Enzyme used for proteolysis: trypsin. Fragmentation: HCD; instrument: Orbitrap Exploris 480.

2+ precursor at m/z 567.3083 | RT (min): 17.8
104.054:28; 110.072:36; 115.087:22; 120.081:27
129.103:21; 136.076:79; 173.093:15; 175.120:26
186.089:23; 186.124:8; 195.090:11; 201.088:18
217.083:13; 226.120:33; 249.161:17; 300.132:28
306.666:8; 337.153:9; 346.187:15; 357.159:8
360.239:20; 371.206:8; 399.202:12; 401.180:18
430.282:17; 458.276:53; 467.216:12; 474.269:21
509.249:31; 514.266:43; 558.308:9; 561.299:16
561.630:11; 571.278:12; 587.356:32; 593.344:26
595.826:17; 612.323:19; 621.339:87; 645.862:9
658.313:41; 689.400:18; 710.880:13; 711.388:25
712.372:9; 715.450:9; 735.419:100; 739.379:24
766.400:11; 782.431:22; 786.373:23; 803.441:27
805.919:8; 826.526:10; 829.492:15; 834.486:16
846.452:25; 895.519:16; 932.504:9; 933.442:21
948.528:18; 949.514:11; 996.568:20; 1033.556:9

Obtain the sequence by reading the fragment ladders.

A precursor at m/z 567.3083 with charge 2+ means a neutral mass of 1132.602 Da.

The y ladder begins at 19.018 (water plus a proton) and is read from the C-terminus:
y1 175.120: +156.102 = R
y3 346.187: +171.067 = a mass that would fit G + N
y4 509.249: +163.062 = Y
y6 735.419: +226.170 = a gap consistent with L/I + L/I
y7 834.486: +99.067 = V
y8 948.528: +114.042 = N
Remainder from the last y ion to MH+: 185.08 = a mass that would fit A + N, or G + Q

We read the b series from the N-terminus, starting from a proton (1.007):
b2 186.089: +185.082 = a mass that would fit A + N, or G + Q
b3 300.132: +114.043 = N
b4 399.202: +99.070 = V

Sequence with mass gaps: [185.082 Da]NV[226.170 Da]Y[171.067 Da]R.

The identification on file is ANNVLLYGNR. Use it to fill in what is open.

Gap 185.082 -> AN (185.080)
Gap 226.170 -> LL (226.168)
Gap 171.067 -> GN (171.064)
Calculated mass 1132.599 Da; observed 1132.602 Da.

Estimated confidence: very high, 99%
Fragment annotation: 136.076: immonium Y; 175.120: y1; 186.089: b2; 300.132: b3; 346.187: y3; 371.206: a4; 399.202: b4; 509.249: y4; 558.308: precursor-H2O(2+); 735.419: y6; 834.486: y7; 948.528: y8
Further peaks fit a co-eluting peptide: RSTIYPQMVGHTIAVHDGRK [z=4] - 360.239: y3; 458.276: b4; 612.323: y5; 621.339: b5; 711.388: y6; 782.431: y7; 846.452: b7; 895.519: y8; 996.568: y9